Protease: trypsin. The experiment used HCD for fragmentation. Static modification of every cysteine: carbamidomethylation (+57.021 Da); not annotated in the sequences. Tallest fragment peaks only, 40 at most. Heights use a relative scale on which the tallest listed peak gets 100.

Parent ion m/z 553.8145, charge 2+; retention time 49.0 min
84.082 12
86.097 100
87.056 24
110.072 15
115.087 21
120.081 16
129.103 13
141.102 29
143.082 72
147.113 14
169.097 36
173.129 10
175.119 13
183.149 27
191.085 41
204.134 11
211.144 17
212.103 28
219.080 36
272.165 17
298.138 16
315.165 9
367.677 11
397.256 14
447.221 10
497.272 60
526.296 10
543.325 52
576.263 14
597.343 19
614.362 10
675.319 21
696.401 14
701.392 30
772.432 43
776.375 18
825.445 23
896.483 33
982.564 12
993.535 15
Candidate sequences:
#1 IPAEVAEHLK (secure, 99%)
Mods: none
Chemical formula: C50H83N13O15
Theoretical neutral mass: 1105.6132 Da
Precursor mass error: +1.2 ppm
Explained intensity: 39%
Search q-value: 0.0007
Ions assigned:
147.113 y1
397.256 y3
526.296 y4
696.401 y6
825.445 y7
896.483 y8
993.535 y9
497.272 y9++
211.144 b2
129.103 y1-H2O
183.149 a2
298.138 internal PAE
84.082 K-NH3 immonium
86.097 L/I immonium
110.072 H immonium